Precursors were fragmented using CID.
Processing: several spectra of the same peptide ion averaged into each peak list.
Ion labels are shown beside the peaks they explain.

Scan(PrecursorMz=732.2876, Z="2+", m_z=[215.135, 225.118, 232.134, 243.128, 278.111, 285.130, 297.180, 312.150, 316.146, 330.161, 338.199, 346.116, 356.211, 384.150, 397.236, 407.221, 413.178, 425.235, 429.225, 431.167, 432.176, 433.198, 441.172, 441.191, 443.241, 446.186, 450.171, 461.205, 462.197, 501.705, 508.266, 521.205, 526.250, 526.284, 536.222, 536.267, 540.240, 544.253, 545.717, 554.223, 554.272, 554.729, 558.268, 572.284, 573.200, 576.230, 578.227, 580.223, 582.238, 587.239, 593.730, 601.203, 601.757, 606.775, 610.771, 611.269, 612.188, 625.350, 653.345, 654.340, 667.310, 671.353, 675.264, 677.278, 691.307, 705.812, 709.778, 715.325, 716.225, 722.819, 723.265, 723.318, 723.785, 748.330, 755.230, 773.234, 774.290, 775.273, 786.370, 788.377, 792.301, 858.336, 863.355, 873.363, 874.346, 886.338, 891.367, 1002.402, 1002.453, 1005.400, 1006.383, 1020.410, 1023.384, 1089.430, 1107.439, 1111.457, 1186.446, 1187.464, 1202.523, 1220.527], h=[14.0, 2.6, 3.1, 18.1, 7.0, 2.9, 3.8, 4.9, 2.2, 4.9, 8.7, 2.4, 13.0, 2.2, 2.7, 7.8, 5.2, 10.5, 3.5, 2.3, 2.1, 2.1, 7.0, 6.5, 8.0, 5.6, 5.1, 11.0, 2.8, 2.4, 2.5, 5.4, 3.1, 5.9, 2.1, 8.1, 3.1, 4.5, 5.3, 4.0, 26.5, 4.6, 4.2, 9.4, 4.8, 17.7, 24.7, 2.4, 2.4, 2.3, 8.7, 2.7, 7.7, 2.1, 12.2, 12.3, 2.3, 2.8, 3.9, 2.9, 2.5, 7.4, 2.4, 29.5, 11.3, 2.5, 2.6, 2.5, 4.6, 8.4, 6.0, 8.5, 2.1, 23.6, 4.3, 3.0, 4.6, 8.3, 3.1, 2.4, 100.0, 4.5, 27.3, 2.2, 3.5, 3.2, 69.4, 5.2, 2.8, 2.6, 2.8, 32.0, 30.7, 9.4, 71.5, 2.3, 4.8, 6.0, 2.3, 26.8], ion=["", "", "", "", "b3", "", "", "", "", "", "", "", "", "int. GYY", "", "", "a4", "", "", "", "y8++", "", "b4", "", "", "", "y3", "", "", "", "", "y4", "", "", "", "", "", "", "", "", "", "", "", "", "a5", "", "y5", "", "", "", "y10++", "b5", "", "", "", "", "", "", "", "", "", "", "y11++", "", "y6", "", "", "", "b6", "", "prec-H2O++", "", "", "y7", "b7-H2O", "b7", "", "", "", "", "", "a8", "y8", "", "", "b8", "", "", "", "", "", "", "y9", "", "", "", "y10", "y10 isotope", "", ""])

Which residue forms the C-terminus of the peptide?
R (arginine).

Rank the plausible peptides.
GGYYC[+57.0215]DGLGAC[+57.0215]DR (very high)

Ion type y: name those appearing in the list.
y3, y4, y5, y6, y7, y8, y9, y10 and y11.